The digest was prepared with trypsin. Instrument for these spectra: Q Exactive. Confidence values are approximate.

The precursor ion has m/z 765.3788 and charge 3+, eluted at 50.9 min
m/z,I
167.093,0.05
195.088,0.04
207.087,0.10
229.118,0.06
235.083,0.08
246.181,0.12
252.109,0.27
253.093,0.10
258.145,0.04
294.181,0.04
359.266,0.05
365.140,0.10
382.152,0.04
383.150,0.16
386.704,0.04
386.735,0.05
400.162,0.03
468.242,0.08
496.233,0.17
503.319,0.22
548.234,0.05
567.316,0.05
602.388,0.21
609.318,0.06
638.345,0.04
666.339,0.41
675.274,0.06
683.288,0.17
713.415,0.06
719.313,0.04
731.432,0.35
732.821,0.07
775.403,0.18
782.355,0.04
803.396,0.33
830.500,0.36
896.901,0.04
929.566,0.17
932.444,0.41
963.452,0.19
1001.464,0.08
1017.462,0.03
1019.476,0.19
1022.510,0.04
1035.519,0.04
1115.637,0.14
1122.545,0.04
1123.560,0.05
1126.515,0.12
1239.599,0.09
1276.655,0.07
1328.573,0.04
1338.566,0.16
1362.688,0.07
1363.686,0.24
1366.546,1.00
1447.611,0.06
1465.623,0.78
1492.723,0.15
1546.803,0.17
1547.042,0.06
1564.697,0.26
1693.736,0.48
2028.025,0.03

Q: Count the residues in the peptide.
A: It contains 21 residues.

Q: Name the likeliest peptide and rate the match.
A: HNMILGHESC(+57.02)GEVVEVGSLVK [99%]

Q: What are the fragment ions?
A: 932.444 b8, 666.339 b6, 830.500 y8, 731.432 y7, 803.396 b7, 252.109 b2, 503.319 y5, 602.388 y6, 1019.476 b9, 775.403 a7, 496.233 b4, 683.288 b12 2+, 929.566 y9, 383.150 b3, 1115.637 y11, 246.181 y2, 365.140 b3-H2O, 468.242 a4, 1001.464 b9-H2O, 235.083 b2-NH3, 732.821 b13 2+, 1362.688 y13, 1447.611 b13-NH3, 713.415 y7-H2O, 609.318 b5, 229.118 internal EV, 167.093 internal GH-CO, 359.266 y3, 258.145 internal GSL, 782.355 b14 2+, 195.088 internal GH, 638.345 a6

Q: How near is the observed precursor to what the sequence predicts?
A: m/z calculated: 765.3804. Resulting error: -2.1 ppm.